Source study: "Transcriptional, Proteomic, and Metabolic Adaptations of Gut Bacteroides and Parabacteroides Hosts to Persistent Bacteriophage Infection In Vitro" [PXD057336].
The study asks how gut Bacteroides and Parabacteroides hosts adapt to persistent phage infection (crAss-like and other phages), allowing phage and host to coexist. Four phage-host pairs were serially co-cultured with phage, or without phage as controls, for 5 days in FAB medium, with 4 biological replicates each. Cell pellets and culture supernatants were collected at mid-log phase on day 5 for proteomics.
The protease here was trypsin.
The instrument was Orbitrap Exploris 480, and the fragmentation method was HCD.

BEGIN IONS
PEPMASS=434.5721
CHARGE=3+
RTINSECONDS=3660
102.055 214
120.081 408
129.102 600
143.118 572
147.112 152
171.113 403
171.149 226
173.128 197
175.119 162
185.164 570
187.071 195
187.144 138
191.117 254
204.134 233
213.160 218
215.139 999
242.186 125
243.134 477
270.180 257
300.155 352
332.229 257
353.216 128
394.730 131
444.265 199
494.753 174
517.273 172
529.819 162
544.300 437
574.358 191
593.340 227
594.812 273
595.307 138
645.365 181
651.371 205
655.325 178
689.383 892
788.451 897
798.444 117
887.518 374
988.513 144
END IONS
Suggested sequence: LTVDDIKNLDR, probability 99%
Mods: none; Elemental formula: C55H96N16O20; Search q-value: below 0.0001; Observed mass: 1300.694 Da; Stretches of unproven order: D4-I6, N8-D10
Peak labels: y1+ 175.119; a2+ 187.144; b2+ 215.139; y8++ 494.753; y4+ 517.273; y9++ 544.300; y10++ 594.812; y5+ 645.365; y8+ 988.513
Probably co-isolated: LEGLVVDELKGK (3+), giving y1+ 147.112; y2+ 204.134; b2+ 243.134; b3+ 300.155; y3+ 332.229; y5+ 574.358; y6+ 689.383; y7+ 788.451; y8+ 887.518